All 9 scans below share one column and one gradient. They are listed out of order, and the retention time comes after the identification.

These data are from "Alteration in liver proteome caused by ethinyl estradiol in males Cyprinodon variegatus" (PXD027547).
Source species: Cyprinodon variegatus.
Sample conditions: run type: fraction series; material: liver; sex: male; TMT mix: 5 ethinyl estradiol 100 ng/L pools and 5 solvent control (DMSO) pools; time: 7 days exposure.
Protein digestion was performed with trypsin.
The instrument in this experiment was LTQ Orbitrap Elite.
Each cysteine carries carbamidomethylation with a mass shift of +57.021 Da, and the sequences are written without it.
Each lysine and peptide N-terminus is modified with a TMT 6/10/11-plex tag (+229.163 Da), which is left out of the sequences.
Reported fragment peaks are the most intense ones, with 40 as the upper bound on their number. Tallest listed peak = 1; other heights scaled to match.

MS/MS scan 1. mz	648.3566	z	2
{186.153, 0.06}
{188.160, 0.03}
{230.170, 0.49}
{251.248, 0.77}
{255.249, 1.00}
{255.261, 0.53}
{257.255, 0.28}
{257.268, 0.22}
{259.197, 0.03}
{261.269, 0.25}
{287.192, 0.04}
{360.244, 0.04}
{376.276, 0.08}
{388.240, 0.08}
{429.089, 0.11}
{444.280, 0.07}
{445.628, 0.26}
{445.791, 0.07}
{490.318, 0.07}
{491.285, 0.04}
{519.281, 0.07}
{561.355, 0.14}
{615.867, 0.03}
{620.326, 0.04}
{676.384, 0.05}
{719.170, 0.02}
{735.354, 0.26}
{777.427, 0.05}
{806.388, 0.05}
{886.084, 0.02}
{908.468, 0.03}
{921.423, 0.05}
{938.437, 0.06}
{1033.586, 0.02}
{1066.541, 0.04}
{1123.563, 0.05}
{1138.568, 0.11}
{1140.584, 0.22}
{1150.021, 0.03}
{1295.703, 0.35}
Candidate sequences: {"GTMTDANK": "99%"}
Ion assignments:
{186.153, 0.06} [?]
{188.160, 0.03} [?]
{230.170, 0.49} [intact tag]
{251.248, 0.77} [?]
{255.249, 1.00} [?]
{255.261, 0.53} [?]
{257.255, 0.28} [?]
{257.268, 0.22} [?]
{259.197, 0.03} [a1]
{261.269, 0.25} [?]
{287.192, 0.04} [b1]
{360.244, 0.04} [a2]
{376.276, 0.08} [y1]
{388.240, 0.08} [b2]
{429.089, 0.11} [?]
{444.280, 0.07} [?]
{445.628, 0.26} [?]
{445.791, 0.07} [?]
{490.318, 0.07} [y2]
{491.285, 0.04} [a3]
{519.281, 0.07} [b3]
{561.355, 0.14} [y3]
{615.867, 0.03} [?]
{620.326, 0.04} [b4]
{676.384, 0.05} [y4]
{719.170, 0.02} [?]
{735.354, 0.26} [b5]
{777.427, 0.05} [y5]
{806.388, 0.05} [b6]
{886.084, 0.02} [?]
{908.468, 0.03} [y6]
{921.423, 0.05} [?]
{938.437, 0.06} [?]
{1033.586, 0.02} [?]
{1066.541, 0.04} [?]
{1123.563, 0.05} [?]
{1138.568, 0.11} [?]
{1140.584, 0.22} [?]
{1150.021, 0.03} [?]
{1295.703, 0.35} [precursor]
Eluted at 55.8 min

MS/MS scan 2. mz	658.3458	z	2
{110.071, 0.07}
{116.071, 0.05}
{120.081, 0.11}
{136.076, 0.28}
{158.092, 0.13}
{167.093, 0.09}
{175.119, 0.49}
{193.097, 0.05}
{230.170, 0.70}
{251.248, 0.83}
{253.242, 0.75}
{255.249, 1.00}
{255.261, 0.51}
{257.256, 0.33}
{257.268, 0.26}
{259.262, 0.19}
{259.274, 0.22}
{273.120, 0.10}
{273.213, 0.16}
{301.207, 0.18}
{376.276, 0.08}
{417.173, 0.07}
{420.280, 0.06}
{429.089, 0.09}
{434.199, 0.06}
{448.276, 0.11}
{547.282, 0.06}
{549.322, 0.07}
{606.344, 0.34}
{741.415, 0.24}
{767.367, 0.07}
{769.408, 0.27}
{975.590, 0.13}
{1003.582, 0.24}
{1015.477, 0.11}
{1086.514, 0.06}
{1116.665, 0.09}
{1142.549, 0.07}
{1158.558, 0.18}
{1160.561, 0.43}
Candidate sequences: {"AFTGYLGSDR": "99%"}
Ion assignments:
{110.071, 0.07} [?]
{116.071, 0.05} [?]
{120.081, 0.11} [imm(F)]
{136.076, 0.28} [imm(Y)]
{158.092, 0.13} [y1-NH3]
{167.093, 0.09} [?]
{175.119, 0.49} [y1]
{193.097, 0.05} [?]
{230.170, 0.70} [intact tag]
{251.248, 0.83} [?]
{253.242, 0.75} [?]
{255.249, 1.00} [?]
{255.261, 0.51} [?]
{257.256, 0.33} [?]
{257.268, 0.26} [?]
{259.262, 0.19} [?]
{259.274, 0.22} [?]
{273.120, 0.10} [y2-NH3]
{273.213, 0.16} [a1]
{301.207, 0.18} [b1]
{376.276, 0.08} [?]
{417.173, 0.07} [y4-NH3]
{420.280, 0.06} [a2]
{429.089, 0.09} [?]
{434.199, 0.06} [y4]
{448.276, 0.11} [b2]
{547.282, 0.06} [y5]
{549.322, 0.07} [b3]
{606.344, 0.34} [b4]
{741.415, 0.24} [a5]
{767.367, 0.07} [y7]
{769.408, 0.27} [b5]
{975.590, 0.13} [?]
{1003.582, 0.24} [?]
{1015.477, 0.11} [y9]
{1086.514, 0.06} [?]
{1116.665, 0.09} [?]
{1142.549, 0.07} [?]
{1158.558, 0.18} [?]
{1160.561, 0.43} [?]
Eluted at 101.8 min

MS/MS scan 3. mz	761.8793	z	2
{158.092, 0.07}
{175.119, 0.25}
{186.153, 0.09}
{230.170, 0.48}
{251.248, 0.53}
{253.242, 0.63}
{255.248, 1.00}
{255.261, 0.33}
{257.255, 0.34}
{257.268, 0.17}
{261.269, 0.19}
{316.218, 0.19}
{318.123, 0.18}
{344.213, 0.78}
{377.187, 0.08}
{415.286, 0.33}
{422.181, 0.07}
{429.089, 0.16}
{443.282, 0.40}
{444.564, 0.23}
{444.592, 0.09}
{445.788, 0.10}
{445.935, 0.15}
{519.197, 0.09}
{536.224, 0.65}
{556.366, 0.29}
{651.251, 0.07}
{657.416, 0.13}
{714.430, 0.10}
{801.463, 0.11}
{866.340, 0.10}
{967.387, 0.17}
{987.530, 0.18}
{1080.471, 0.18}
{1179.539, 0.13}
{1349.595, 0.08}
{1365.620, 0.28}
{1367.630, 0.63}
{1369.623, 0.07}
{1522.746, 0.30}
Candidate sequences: {"NVLTGSADNSCR": "99%"}
Ion assignments:
{158.092, 0.07} [y1-NH3]
{175.119, 0.25} [y1]
{186.153, 0.09} [?]
{230.170, 0.48} [intact tag]
{251.248, 0.53} [?]
{253.242, 0.63} [?]
{255.248, 1.00} [?]
{255.261, 0.33} [?]
{257.255, 0.34} [?]
{257.268, 0.17} [?]
{261.269, 0.19} [?]
{316.218, 0.19} [a1]
{318.123, 0.18} [y2-NH3]
{344.213, 0.78} [b1]
{377.187, 0.08} [?]
{415.286, 0.33} [a2]
{422.181, 0.07} [y3]
{429.089, 0.16} [?]
{443.282, 0.40} [b2]
{444.564, 0.23} [?]
{444.592, 0.09} [?]
{445.788, 0.10} [?]
{445.935, 0.15} [?]
{519.197, 0.09} [y4-NH3]
{536.224, 0.65} [y4]
{556.366, 0.29} [b3]
{651.251, 0.07} [y5]
{657.416, 0.13} [b4]
{714.430, 0.10} [b5]
{801.463, 0.11} [b6]
{866.340, 0.10} [y8]
{967.387, 0.17} [y9]
{987.530, 0.18} [b8]
{1080.471, 0.18} [y10]
{1179.539, 0.13} [y11]
{1349.595, 0.08} [?]
{1365.620, 0.28} [?]
{1367.630, 0.63} [?]
{1369.623, 0.07} [?]
{1522.746, 0.30} [precursor]
Eluted at 64.2 min

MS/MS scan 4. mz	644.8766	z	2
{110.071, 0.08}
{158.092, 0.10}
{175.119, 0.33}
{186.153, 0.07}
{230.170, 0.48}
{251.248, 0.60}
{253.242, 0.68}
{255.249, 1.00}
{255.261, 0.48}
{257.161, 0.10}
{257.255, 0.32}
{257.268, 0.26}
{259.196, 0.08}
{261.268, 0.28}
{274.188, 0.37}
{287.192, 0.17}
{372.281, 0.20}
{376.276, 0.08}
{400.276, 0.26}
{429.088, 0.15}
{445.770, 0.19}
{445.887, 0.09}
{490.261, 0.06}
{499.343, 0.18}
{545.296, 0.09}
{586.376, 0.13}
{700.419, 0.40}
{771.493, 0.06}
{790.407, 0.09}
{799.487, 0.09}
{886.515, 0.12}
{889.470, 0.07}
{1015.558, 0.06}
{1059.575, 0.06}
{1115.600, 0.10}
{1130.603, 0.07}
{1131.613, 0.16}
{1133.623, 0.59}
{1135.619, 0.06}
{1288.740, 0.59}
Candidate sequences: {"GIVSNVSEVR": "99%"}
Ion assignments:
{110.071, 0.08} [?]
{158.092, 0.10} [y1-NH3]
{175.119, 0.33} [y1]
{186.153, 0.07} [?]
{230.170, 0.48} [intact tag]
{251.248, 0.60} [?]
{253.242, 0.68} [?]
{255.249, 1.00} [?]
{255.261, 0.48} [?]
{257.161, 0.10} [y2-NH3]
{257.255, 0.32} [?]
{257.268, 0.26} [?]
{259.196, 0.08} [a1]
{261.268, 0.28} [?]
{274.188, 0.37} [y2]
{287.192, 0.17} [b1]
{372.281, 0.20} [a2]
{376.276, 0.08} [?]
{400.276, 0.26} [b2]
{429.088, 0.15} [?]
{445.770, 0.19} [?]
{445.887, 0.09} [?]
{490.261, 0.06} [y4]
{499.343, 0.18} [b3]
{545.296, 0.09} [?]
{586.376, 0.13} [b4]
{700.419, 0.40} [b5]
{771.493, 0.06} [a6]
{790.407, 0.09} [y7]
{799.487, 0.09} [b6]
{886.515, 0.12} [b7]
{889.470, 0.07} [y8]
{1015.558, 0.06} [b8]
{1059.575, 0.06} [?]
{1115.600, 0.10} [?]
{1130.603, 0.07} [?]
{1131.613, 0.16} [?]
{1133.623, 0.59} [?]
{1135.619, 0.06} [?]
{1288.740, 0.59} [precursor]
Eluted at 79.8 min

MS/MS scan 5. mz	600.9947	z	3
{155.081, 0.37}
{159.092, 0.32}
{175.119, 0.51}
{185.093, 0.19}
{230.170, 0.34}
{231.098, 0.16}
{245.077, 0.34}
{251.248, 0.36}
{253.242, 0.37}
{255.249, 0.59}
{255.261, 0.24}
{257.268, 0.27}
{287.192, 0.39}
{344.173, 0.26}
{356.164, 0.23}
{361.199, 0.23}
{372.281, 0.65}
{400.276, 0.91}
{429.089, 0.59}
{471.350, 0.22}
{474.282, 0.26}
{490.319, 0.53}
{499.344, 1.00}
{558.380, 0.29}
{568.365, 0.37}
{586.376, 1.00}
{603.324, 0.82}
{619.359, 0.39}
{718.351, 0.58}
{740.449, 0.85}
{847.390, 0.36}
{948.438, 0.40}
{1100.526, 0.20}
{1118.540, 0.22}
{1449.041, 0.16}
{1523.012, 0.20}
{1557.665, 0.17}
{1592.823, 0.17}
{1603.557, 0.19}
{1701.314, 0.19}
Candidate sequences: {"GIVSPGLTEDELWR": "99%"}
Ion assignments:
{155.081, 0.37} [internal-PG]
{159.092, 0.32} [imm(W)]
{175.119, 0.51} [y1]
{185.093, 0.19} [internal-SP]
{230.170, 0.34} [intact tag]
{231.098, 0.16} [internal-TE]
{245.077, 0.34} [internal-ED]
{251.248, 0.36} [?]
{253.242, 0.37} [?]
{255.249, 0.59} [?]
{255.261, 0.24} [?]
{257.268, 0.27} [?]
{287.192, 0.39} [b1]
{344.173, 0.26} [y2-NH3]
{356.164, 0.23} [?]
{361.199, 0.23} [y2]
{372.281, 0.65} [a2]
{400.276, 0.91} [b2]
{429.089, 0.59} [?]
{471.350, 0.22} [a3]
{474.282, 0.26} [y3]
{490.319, 0.53} [?]
{499.344, 1.00} [b3]
{558.380, 0.29} [a4]
{568.365, 0.37} [b4-H2O]
{586.376, 1.00} [b4]
{603.324, 0.82} [y4]
{619.359, 0.39} [?]
{718.351, 0.58} [y5]
{740.449, 0.85} [b6]
{847.390, 0.36} [y6]
{948.438, 0.40} [y7]
{1100.526, 0.20} [y9-H2O]
{1118.540, 0.22} [y9]
{1449.041, 0.16} [?]
{1523.012, 0.20} [?]
{1557.665, 0.17} [?]
{1592.823, 0.17} [?]
{1603.557, 0.19} [?]
{1701.314, 0.19} [?]
Eluted at 141.8 min

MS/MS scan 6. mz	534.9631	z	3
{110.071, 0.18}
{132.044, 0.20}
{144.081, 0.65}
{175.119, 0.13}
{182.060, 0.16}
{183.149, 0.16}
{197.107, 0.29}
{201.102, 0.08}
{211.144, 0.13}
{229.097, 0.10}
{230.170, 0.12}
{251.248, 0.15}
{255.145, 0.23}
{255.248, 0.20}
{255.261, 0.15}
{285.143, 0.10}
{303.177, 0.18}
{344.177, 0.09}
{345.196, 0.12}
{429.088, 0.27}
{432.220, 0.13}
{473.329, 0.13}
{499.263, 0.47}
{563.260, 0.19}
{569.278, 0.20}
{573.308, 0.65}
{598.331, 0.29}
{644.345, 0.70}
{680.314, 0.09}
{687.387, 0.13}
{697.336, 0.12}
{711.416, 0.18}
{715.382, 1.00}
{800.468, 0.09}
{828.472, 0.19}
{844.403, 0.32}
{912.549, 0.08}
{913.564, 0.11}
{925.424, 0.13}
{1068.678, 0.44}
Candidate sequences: {"DIDAAILVGSM(ox)PR": "99%"}
Ion assignments:
{110.071, 0.18} [?]
{132.044, 0.20} [?]
{144.081, 0.65} [?]
{175.119, 0.13} [y1]
{182.060, 0.16} [?]
{183.149, 0.16} [?]
{197.107, 0.29} [?]
{201.102, 0.08} [?]
{211.144, 0.13} [?]
{229.097, 0.10} [?]
{230.170, 0.12} [intact tag]
{251.248, 0.15} [?]
{255.145, 0.23} [y2-NH3]
{255.248, 0.20} [?]
{255.261, 0.15} [?]
{285.143, 0.10} [?]
{303.177, 0.18} [?]
{344.177, 0.09} [?]
{345.196, 0.12} [b1]
{429.088, 0.27} [?]
{432.220, 0.13} [?]
{473.329, 0.13} [?]
{499.263, 0.47} [y5-CH4SO]
{563.260, 0.19} [y5]
{569.278, 0.20} [?]
{573.308, 0.65} [b3]
{598.331, 0.29} [y6-CH4SO]
{644.345, 0.70} [b4]
{680.314, 0.09} [?]
{687.387, 0.13} [a5]
{697.336, 0.12} [?]
{711.416, 0.18} [y7-CH4SO]
{715.382, 1.00} [b5]
{800.468, 0.09} [a6]
{828.472, 0.19} [b6]
{844.403, 0.32} [?]
{912.549, 0.08} [?]
{913.564, 0.11} [?]
{925.424, 0.13} [?]
{1068.678, 0.44} [?]
Eluted at 124.9 min

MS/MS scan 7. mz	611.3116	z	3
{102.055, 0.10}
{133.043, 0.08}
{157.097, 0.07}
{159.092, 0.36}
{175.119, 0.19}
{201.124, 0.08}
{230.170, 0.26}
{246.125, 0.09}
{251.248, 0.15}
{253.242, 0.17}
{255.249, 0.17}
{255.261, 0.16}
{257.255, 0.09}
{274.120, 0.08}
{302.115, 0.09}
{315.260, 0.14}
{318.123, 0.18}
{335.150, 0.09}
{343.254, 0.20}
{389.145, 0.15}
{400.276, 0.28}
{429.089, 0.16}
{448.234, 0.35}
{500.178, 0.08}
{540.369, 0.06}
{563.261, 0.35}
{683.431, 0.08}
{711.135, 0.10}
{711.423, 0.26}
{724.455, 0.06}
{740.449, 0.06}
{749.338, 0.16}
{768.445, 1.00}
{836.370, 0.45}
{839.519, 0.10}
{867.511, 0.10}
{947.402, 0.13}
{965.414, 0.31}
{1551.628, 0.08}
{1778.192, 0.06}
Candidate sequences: {"LGPDVGVESWDLCR": "99%"}
Ion assignments:
{102.055, 0.10} [imm(E)]
{133.043, 0.08} [imm(C(cam))]
{157.097, 0.07} [internal-VG]
{159.092, 0.36} [imm(W)]
{175.119, 0.19} [y1]
{201.124, 0.08} [?]
{230.170, 0.26} [intact tag]
{246.125, 0.09} [internal-SW-CO]
{251.248, 0.15} [?]
{253.242, 0.17} [?]
{255.249, 0.17} [?]
{255.261, 0.16} [?]
{257.255, 0.09} [?]
{274.120, 0.08} [internal-SW]
{302.115, 0.09} [internal-WD]
{315.260, 0.14} [a1]
{318.123, 0.18} [y2-NH3]
{335.150, 0.09} [y2]
{343.254, 0.20} [b1]
{389.145, 0.15} [internal-SWD]
{400.276, 0.28} [b2]
{429.089, 0.16} [?]
{448.234, 0.35} [y3]
{500.178, 0.08} [?]
{540.369, 0.06} [?]
{563.261, 0.35} [y4]
{683.431, 0.08} [a5]
{711.135, 0.10} [?]
{711.423, 0.26} [b5]
{724.455, 0.06} [?]
{740.449, 0.06} [a6]
{749.338, 0.16} [y5]
{768.445, 1.00} [b6]
{836.370, 0.45} [y6]
{839.519, 0.10} [a7]
{867.511, 0.10} [b7]
{947.402, 0.13} [y7-H2O]
{965.414, 0.31} [y7]
{1551.628, 0.08} [?]
{1778.192, 0.06} [?]
Eluted at 141.8 min

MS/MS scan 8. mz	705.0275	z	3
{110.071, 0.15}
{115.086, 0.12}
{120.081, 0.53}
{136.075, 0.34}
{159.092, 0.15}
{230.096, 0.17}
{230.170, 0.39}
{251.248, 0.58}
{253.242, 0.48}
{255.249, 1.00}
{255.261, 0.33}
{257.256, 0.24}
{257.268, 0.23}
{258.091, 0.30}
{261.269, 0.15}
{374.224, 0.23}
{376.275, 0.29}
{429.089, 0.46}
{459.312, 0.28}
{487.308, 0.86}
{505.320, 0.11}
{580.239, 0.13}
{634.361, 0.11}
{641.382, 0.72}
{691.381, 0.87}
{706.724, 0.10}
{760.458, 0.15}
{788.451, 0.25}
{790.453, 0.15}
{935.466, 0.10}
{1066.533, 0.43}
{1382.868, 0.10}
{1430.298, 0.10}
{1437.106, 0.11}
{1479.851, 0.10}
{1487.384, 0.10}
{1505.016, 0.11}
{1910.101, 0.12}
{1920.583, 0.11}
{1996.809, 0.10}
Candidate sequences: {"SGLPGFYDPCVGEEK": "99%"}
Ion assignments:
{110.071, 0.15} [?]
{115.086, 0.12} [?]
{120.081, 0.53} [imm(F)]
{136.075, 0.34} [imm(Y)]
{159.092, 0.15} [?]
{230.096, 0.17} [internal-PC-CO]
{230.170, 0.39} [intact tag]
{251.248, 0.58} [?]
{253.242, 0.48} [?]
{255.249, 1.00} [?]
{255.261, 0.33} [?]
{257.256, 0.24} [?]
{257.268, 0.23} [?]
{258.091, 0.30} [internal-PC]
{261.269, 0.15} [?]
{374.224, 0.23} [b2]
{376.275, 0.29} [y1]
{429.089, 0.46} [?]
{459.312, 0.28} [a3]
{487.308, 0.86} [b3]
{505.320, 0.11} [y2]
{580.239, 0.13} [internal-PGFYD]
{634.361, 0.11} [y3]
{641.382, 0.72} [b5]
{691.381, 0.87} [y4]
{706.724, 0.10} [?]
{760.458, 0.15} [a6]
{788.451, 0.25} [b6]
{790.453, 0.15} [y5]
{935.466, 0.10} [?]
{1066.533, 0.43} [b8]
{1382.868, 0.10} [?]
{1430.298, 0.10} [?]
{1437.106, 0.11} [?]
{1479.851, 0.10} [?]
{1487.384, 0.10} [?]
{1505.016, 0.11} [?]
{1910.101, 0.12} [?]
{1920.583, 0.11} [?]
{1996.809, 0.10} [?]
Eluted at 130.4 min

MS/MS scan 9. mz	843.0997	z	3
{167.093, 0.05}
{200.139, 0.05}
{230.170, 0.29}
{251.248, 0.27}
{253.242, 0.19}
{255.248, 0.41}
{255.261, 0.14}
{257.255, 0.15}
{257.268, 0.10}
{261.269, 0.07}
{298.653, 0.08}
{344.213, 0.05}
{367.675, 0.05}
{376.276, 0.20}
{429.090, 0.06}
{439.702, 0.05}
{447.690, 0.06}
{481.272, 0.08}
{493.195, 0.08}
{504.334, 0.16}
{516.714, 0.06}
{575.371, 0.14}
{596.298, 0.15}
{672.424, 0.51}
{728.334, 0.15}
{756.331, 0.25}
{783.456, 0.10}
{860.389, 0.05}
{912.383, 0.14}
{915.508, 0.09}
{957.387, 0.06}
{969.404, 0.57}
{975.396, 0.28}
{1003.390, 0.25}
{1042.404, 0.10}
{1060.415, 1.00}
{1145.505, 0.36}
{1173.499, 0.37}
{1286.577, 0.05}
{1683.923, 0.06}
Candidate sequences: {"NHDCSCGLIVNLDQPAQK": "99%"}
Ion assignments:
{167.093, 0.05} [?]
{200.139, 0.05} [?]
{230.170, 0.29} [intact tag]
{251.248, 0.27} [?]
{253.242, 0.19} [?]
{255.248, 0.41} [?]
{255.261, 0.14} [?]
{257.255, 0.15} [?]
{257.268, 0.10} [?]
{261.269, 0.07} [?]
{298.653, 0.08} [b3²⁺]
{344.213, 0.05} [b1]
{367.675, 0.05} [?]
{376.276, 0.20} [y1]
{429.090, 0.06} [?]
{439.702, 0.05} [?]
{447.690, 0.06} [?]
{481.272, 0.08} [b2]
{493.195, 0.08} [b6-H2O²⁺]
{504.334, 0.16} [y2]
{516.714, 0.06} [?]
{575.371, 0.14} [y3]
{596.298, 0.15} [b3]
{672.424, 0.51} [y4]
{728.334, 0.15} [a4]
{756.331, 0.25} [b4]
{783.456, 0.10} [y5-NH3]
{860.389, 0.05} [?]
{912.383, 0.14} [?]
{915.508, 0.09} [y6]
{957.387, 0.06} [?]
{969.404, 0.57} [?]
{975.396, 0.28} [a6]
{1003.390, 0.25} [b6]
{1042.404, 0.10} [b7-H2O]
{1060.415, 1.00} [b7]
{1145.505, 0.36} [a8]
{1173.499, 0.37} [b8]
{1286.577, 0.05} [b9]
{1683.923, 0.06} [?]
Eluted at 100.6 min